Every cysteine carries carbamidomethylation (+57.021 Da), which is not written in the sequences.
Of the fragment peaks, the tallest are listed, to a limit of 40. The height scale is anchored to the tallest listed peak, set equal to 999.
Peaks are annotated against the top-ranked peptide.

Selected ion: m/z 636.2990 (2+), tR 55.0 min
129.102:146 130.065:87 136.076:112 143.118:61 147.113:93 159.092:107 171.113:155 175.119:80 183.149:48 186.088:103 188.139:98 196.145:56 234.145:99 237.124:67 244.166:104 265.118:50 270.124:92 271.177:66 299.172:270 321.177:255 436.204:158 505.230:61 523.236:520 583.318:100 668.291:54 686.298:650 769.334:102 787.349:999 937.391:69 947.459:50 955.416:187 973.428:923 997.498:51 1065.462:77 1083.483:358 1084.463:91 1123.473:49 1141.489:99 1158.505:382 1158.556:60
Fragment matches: 787.349 [y(7)], 973.428 [y(8)], 686.298 [y(6)], 523.236 [y(5)], 1158.505 [y(10)], 1083.483 [y(9)-H2O], 299.172 [b(3)], 321.177 [y(3)], 955.416 [y(8)-H2O], 436.204 [y(4)], 171.113 [b(2)], 129.102 [y(1)-H2O], 136.076 [imm. Y], 159.092 [imm. W], 186.088 [int. GQ], 769.334 [y(7)-H2O], 234.145 [y(2)], 1141.489 [y(10)-NH3], 147.113 [y(1)], 1084.463 [y(9)-NH3], 237.124 [int. TY-CO], 271.177 [a(3)], 505.230 [y(5)-H2O], 143.118 [a(2)], 668.291 [y(6)-H2O], 265.118 [int. TY]
Top candidate: LGQWTYSDSSK
Chance of being right: 0.99
Chemical formula: C56H82N14O20
Bonds covered: 10 of 10
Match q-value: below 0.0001
Residues the ladder does not order: none

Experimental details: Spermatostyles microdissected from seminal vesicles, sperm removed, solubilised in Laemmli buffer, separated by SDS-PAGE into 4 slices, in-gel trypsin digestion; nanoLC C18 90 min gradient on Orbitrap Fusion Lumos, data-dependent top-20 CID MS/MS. Sample conditions: organism: Cuerna striata; material: spermatostyles (pooled from several males); extract: SDS-PAGE gel slice, in-gel tryptic digest; fraction: gel slice 2. Proteins were subjected to digestion with trypsin. Instrument used: Orbitrap Fusion Lumos.